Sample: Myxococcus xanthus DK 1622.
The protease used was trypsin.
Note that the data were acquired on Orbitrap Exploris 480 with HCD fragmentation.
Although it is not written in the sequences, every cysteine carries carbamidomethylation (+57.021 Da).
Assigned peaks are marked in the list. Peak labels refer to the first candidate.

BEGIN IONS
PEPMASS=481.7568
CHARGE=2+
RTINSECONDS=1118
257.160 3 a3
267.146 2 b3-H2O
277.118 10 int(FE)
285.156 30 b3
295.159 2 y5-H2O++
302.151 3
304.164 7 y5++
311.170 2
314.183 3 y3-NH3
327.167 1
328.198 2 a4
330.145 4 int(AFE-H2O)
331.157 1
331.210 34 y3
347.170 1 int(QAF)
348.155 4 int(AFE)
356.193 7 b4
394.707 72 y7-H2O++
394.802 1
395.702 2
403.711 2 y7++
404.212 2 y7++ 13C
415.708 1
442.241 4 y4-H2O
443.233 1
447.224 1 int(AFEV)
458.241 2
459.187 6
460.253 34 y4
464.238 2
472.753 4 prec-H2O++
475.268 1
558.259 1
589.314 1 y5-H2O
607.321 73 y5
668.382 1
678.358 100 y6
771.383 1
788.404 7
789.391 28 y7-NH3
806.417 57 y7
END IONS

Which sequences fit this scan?
1) GVQAFEVGR [firm, 99%]

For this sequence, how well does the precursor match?
m/z (calc) = 481.7563; error = +1.0 ppm.

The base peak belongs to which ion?
That peak, m/z 678.358, is y6: the last 6 residues (AFEVGR), charge 1+.

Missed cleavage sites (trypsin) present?
No missed cleavages.